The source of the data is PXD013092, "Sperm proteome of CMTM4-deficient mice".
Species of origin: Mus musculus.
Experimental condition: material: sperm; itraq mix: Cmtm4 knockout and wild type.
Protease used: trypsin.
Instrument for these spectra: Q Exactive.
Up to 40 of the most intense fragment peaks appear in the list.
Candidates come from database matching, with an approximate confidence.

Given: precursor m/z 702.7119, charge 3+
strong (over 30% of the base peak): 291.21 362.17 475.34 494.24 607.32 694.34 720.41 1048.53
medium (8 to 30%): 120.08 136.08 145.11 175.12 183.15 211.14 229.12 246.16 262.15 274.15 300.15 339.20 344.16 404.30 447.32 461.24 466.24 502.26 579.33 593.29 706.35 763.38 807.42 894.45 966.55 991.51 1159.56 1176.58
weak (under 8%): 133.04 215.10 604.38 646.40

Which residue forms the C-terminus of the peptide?
R (arginine).

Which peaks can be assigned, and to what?
- imm. Y, 136.08
- cleaved tag, 145.11
- y1, 175.12
- internal-IP-CO, 183.15
- internal-IP, 211.14
- a1, 246.16
- y2, 262.15
- b1, 274.15
- internal-PLQ, 339.20
- a3, 466.24
- b3, 494.24
- a4, 579.33
- y5, 593.29
- b4, 607.32
- y6, 694.34
- b5, 720.41
- y7, 807.42
- y8, 894.45
- y9, 991.51
- y10, 1048.53
- y11-NH3, 1159.56
- y11, 1176.58

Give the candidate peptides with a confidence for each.
* (itraq4)-EGYIIPLQGPSLTTTESR: 99%

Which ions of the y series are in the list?
y1, y2, y5, y6, y7, y8, y9, y10 and y11.

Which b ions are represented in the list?
b1, b3, b4 and b5.